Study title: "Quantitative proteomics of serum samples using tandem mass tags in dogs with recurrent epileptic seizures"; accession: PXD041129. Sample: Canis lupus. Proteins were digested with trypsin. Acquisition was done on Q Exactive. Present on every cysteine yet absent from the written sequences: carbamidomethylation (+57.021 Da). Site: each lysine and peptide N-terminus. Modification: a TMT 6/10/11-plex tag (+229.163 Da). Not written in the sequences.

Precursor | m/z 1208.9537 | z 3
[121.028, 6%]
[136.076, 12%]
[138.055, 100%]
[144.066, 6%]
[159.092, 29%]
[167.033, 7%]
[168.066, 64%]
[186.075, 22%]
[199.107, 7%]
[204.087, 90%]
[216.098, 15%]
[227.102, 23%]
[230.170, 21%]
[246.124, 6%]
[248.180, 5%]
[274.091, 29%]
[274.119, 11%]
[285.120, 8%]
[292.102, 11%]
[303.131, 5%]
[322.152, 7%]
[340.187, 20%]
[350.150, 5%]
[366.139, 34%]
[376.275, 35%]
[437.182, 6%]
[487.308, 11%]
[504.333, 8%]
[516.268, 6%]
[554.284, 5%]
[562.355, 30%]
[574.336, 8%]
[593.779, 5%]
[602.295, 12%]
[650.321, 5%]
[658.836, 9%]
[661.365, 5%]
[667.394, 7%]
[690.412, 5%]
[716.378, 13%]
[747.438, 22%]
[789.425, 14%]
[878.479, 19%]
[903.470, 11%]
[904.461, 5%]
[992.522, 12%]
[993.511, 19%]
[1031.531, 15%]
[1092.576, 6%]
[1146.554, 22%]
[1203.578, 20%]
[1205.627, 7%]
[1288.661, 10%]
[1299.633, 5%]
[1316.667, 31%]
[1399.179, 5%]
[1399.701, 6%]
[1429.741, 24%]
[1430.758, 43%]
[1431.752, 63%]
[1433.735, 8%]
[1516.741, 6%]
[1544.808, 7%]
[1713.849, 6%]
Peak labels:
376.275: y1
562.355: y2
690.412: y3
747.438: y4
878.479: y5
993.511: y6
1092.576: y7
1431.752: y10
716.378: y10^2
1544.808: y11
487.308: b3
574.336: b4
661.365: b5
789.425: b6
903.470: b7
1031.531: b8
1146.554: b9
1203.578: b10
1316.667: b11
1429.741: b12
658.836: y9-H2O^2
1288.661: y20-H2O^2
1299.633: b11-NH3
1713.849: b15-H2O
199.107: internal PE-CO
216.098: internal SQ
227.102: internal PE
246.124: internal SW-CO
274.119: internal SW
285.120: internal SSQ-H2O
303.131: internal SSQ
322.152: internal WY-CO
340.187: internal IPE
350.150: internal WY
437.182: internal SWY
554.284: internal PELVN[Deamidated]
136.076: imm. Y
159.092: imm. W
230.170: tag ion
Top candidate: GSLSSQNQDGILSQSWYIPELVN[Deamidated]MGQWK (confident, 98%)
Modifications: deamidation on N23; Monoisotopic mass: 3623.8336 Da; Intensity explained: 53%; Bond coverage: 19 of 27; Species: Canis lupus